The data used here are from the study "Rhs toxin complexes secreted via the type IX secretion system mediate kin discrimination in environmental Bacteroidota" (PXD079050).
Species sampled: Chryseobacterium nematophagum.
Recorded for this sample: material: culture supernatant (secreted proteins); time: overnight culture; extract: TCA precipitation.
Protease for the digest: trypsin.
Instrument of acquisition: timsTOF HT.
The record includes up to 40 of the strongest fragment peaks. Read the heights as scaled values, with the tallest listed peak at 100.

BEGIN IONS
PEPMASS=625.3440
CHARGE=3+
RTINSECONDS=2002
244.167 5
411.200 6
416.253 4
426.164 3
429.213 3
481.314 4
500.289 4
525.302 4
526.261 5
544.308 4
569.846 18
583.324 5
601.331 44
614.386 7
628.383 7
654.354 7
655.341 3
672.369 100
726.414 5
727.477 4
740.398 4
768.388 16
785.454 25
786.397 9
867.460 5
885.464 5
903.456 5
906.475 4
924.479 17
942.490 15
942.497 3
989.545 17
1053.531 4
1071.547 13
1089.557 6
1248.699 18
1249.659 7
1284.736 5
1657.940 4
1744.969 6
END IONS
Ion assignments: 244.167 is y2 | 416.253 is y4 | 500.289 is int(PVVGF) | 544.308 is y5 | 583.324 is y6-H2O | 601.331 is y6 | 654.354 is y7-H2O | 655.341 is y7-NH3 | 672.369 is y7 | 768.388 is b8-H2O | 785.454 is y8 | 786.397 is b8 | 867.460 is b9-H2O | 885.464 is b9 | 924.479 is b10-H2O | 942.490 is b10 | 989.545 is y10 | 1071.547 is b11-H2O | 1089.557 is b11 | 1284.736 is y13 | 1657.940 is y17 | 1744.969 is y18
Best hit: ESGSTKPVVGFIAGQTAPK [near certain]
PTMs: none; Intensity explained: 74%; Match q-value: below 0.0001; Order not fixed by the main ion series: G3-K6, P7-V8, T16-A17, P18-K19